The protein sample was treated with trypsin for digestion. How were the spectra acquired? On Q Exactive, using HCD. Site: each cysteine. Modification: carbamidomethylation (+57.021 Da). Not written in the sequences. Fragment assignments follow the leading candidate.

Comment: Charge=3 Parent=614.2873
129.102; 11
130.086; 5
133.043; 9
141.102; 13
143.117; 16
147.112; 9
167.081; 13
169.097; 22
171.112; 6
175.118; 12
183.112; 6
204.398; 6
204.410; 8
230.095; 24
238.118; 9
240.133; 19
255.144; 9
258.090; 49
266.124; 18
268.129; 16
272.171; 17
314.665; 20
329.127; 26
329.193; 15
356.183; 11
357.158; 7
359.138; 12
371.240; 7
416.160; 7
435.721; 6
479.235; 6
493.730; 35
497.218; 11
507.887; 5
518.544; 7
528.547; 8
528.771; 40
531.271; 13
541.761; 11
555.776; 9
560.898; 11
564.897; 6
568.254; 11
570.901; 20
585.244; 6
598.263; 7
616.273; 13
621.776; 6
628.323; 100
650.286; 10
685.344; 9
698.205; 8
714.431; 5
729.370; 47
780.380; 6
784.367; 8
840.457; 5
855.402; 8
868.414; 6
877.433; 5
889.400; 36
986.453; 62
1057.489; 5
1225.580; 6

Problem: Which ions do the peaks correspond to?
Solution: 175.118 is y1 +R | 272.171 is y2 +P | 371.240 is y3 +V | 531.271 is y4 +C | 628.323 is y5 +P | 314.665 is y5++ | 729.370 is y6 +T | 889.400 is y7 +C | 986.453 is y8 +P | 493.730 is y8++ | 1057.489 is y9 +A | 1225.580 is y11 +PA | 616.273 is b6 | 784.367 is b8 +PA | 855.402 is b9 +A | 255.144 is y2-NH3 | 356.183 is y6-H2O++ | 183.112 is b2-H2O | 598.263 is b6-H2O | 141.102 is int AP-CO | 169.097 is int AP | 230.095 is int PC-CO | 240.133 is int APA | 258.090 is int PC | 329.127 is int PCA | 357.158 is int PCV | 359.138 is int PCT | 416.160 is int SPCA | 497.218 is int PCAPA | 568.254 is int PCAPAA | 133.043 is imm. C(cam)

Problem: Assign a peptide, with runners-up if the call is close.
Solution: ISSPCAPAAPCTPCVPR (confidence 99%)

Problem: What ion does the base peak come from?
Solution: Peak at m/z 628.323, assigned y5: the last 5 residues (PCVPR), charge 1+.

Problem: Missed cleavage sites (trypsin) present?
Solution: None were missed.

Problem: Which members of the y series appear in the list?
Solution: y1, y2, y3, y4, y5, y6, y7, y8, y9 and y11.